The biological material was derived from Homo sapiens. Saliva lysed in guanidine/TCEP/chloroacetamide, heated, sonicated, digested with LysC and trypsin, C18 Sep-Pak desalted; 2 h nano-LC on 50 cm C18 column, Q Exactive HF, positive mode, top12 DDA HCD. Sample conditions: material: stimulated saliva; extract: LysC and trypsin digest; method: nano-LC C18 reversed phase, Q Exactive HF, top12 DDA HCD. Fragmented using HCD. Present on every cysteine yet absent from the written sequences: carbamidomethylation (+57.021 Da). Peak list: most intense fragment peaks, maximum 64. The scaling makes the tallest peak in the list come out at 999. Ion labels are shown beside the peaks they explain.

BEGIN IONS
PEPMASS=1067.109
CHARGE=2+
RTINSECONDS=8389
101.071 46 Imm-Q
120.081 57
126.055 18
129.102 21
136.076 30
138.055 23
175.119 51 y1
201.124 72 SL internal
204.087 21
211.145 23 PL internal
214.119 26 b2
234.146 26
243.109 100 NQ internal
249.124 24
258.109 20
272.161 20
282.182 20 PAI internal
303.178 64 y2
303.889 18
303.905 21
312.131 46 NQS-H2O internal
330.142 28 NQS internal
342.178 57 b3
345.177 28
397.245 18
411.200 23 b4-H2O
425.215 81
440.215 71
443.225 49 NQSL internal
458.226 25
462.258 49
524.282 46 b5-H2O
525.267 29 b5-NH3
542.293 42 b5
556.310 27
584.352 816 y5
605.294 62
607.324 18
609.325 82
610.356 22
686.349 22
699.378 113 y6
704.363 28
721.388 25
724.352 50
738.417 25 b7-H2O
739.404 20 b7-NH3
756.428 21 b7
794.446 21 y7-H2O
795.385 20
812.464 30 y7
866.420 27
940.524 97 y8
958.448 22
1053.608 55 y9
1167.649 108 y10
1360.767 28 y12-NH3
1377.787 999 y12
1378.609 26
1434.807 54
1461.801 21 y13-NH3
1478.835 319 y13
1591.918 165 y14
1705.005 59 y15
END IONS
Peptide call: VNQSLLTPLNLQIDPAIQR (99%)
Molecular formula: C94H161N27O29
Matched intensity: 77%
Neutral mass: 2132.203 Da
Residues the ladder does not order: V1-N2, P8-L9, P15-I17